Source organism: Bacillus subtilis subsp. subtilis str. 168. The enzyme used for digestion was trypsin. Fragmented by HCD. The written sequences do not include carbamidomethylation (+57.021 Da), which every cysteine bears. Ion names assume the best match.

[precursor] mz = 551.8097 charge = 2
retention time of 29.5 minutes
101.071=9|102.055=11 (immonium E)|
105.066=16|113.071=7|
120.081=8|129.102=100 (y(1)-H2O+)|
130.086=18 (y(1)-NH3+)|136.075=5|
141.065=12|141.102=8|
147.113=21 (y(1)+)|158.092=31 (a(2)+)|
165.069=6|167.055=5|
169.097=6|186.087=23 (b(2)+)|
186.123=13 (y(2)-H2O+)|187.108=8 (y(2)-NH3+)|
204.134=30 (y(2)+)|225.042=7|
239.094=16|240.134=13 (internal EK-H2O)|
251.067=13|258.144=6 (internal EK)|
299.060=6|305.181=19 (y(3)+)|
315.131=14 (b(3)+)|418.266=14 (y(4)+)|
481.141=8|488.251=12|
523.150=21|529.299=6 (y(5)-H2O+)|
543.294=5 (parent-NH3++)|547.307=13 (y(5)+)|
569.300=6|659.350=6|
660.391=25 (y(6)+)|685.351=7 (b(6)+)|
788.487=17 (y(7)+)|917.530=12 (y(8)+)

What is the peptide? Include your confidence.
#1 NAEKIELTGK, very high

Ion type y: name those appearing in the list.
y1, y2, y3, y4, y5, y6, y7 and y8.